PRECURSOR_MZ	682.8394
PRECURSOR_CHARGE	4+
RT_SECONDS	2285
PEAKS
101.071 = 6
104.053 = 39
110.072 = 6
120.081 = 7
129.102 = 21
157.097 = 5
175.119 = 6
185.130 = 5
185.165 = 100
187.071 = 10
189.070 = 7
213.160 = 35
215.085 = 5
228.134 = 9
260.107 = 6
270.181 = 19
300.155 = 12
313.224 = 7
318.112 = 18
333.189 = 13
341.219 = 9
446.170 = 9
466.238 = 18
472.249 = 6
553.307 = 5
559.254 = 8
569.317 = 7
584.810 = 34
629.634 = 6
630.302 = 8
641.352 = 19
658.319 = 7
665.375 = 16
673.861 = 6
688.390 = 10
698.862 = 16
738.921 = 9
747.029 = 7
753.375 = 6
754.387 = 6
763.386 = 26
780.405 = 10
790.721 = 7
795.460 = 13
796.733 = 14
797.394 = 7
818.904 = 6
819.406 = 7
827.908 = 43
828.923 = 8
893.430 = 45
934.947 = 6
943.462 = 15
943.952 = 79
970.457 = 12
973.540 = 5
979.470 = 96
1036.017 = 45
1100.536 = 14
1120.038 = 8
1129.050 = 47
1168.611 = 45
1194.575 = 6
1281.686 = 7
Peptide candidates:
- LVGAMGELATMEEDLPKYDAKGYAR | 0.99
Chemical formula: C119H190N30O39S2
Calculated mass: 2727.3248 Da
Error: +1.4 ppm
Backbone bonds with an ion: 18 of 24
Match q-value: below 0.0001
From protein: Corrinoid adenosyltransferase (Amuc_0913, B2UQL0)
Taxon: Akkermansia muciniphila
Residues the ladder does not order: L1-V2, T10-M11, P16-K17, A20-K21, G22-A24
Peak assignments: {"a2": 185.165, "y17(2+)": 979.470, "y16(2+)": 943.952, "y20(2+)": 1129.050, "b17(2+)": 893.430, "y18(2+)": 1036.017, "y10": 1168.611, "y14(2+)": 827.908, "imm. M": 104.053, "b2": 213.160, "y10(2+)": 584.810, "y13(2+)": 763.386, "internal-VG-CO": 129.102, "b3": 270.181, "y11(2+)": 641.352, "y4": 466.238, "internal-MGE": 318.112, "y6": 665.375, "y12(2+)": 698.862, "y8": 943.462, "y19(2+)": 1100.536, "y6(2+)": 333.189, "y17-H2O(2+)": 970.457, "internal-GEL": 300.155, "internal-GE": 187.071, "y7": 780.405, "b4": 341.219, "internal-VGA": 228.134, "y20-H2O(2+)": 1120.038, "y14-NH3(2+)": 819.406, "y11": 1281.686, "a4": 313.224, "b7": 658.319, "internal-MG": 189.070, "y14-H2O(2+)": 818.904, "y16-H2O(2+)": 934.947, "internal-GAM": 260.107, "y13-H2O(2+)": 754.387, "y21(2+)": 1194.575, "y1": 175.119, "y16(3+)": 629.634, "internal-LA": 185.130, "internal-VG": 157.097}

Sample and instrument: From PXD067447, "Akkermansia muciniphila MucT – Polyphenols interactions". Taxonomy: Akkermansia muciniphila ATCC BAA-835. Enzyme: trypsin. Recorded with HCD fragmentation (instrument: Orbitrap Exploris 480).